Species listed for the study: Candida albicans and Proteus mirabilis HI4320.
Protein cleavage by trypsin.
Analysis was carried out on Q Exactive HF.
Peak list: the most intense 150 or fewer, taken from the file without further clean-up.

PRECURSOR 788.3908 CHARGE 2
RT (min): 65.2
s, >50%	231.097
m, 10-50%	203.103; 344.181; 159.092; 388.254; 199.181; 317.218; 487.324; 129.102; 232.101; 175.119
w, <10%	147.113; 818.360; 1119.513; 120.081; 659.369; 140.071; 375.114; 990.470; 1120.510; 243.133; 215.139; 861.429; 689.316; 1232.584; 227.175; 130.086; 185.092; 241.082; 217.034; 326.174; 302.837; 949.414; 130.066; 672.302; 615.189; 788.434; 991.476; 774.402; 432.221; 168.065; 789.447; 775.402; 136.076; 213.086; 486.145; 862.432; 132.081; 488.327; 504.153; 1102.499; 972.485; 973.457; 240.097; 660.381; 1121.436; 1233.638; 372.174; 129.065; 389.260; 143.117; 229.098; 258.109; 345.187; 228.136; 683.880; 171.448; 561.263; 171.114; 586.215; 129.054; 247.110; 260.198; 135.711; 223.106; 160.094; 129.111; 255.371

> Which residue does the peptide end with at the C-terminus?
Residue: lysine (K).

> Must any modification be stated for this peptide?
No.

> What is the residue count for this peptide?
15 residues in total.

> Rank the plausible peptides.
* TEIIEESDGDVAGLK, probability 99%

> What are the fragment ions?
129.065 is int. AG; 129.102 is y1-H2O; 130.086 is y1-NH3; 147.113 is y1; 199.181 is int. II-CO; 203.103 is a2; 213.086 is b2-H2O; 215.139 is int. EI-CO; 227.175 is int. II; 228.136 is int. VAG; 231.097 is b2; 232.101 is b2+i; 243.133 is int. EI; 260.198 is y2; 317.218 is y3; 326.174 is b3-H2O; 344.181 is b3; 345.187 is b3+i; 372.174 is int. IEE; 375.114 is int. SDGD; 388.254 is y4; 389.260 is y4+i; 487.324 is y5; 488.327 is y5+i; 659.369 is y7; 774.402 is y8; 775.402 is y8+i; 861.429 is y9; 862.432 is y9+i; 973.457 is y10-NH3; 990.470 is y10; 991.476 is y10+i; 1102.499 is y11-NH3; 1119.513 is y11; 1120.510 is y11+i
Looks chimeric with: IGETHEGSATMDWMEQEQER/3 at m/z 788.67, with 171.114 is b2; 175.119 is y1; 432.221 is y3; 561.263 is y4; 689.316 is y5; 818.360 is y6